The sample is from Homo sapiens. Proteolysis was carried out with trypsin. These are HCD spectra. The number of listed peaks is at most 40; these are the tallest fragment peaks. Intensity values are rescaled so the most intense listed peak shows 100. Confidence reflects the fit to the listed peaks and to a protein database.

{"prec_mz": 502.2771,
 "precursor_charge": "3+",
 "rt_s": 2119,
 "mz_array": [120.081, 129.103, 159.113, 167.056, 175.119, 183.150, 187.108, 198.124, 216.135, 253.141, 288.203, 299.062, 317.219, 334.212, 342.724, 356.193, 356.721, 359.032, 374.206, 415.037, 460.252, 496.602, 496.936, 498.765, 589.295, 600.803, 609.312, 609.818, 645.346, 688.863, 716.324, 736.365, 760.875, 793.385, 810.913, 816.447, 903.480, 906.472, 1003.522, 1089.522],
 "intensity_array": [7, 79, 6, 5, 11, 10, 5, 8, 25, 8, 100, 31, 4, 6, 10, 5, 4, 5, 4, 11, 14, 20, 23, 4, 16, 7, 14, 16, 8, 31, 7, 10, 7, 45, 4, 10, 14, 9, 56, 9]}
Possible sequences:
1. KSASKPIGFEGDLR (99%)
Elemental formula: C66H109N19O21
Matched intensity: 65%
Backbone bonds with an ion: 11 of 13
Protein's organism: Homo sapiens
Neutral mass: 1503.809 Da
Fragment ions:
ion	m/z
imm. F	120.08
y1	175.12
b2-18	198.12
b2	216.14
y2	288.20
b4-18	356.19
b7^2+	356.72
b4	374.21
y4	460.25
prec-17^3+	496.60
prec-17^3+ isotope	496.94
y5	589.30
b12-17^2+	600.80
b12^2+	609.31
b12^2+ isotope	609.82
y12^2+	645.35
y13^2+	688.86
y6	736.37
y7	793.39
y8	906.47
y9	1003.52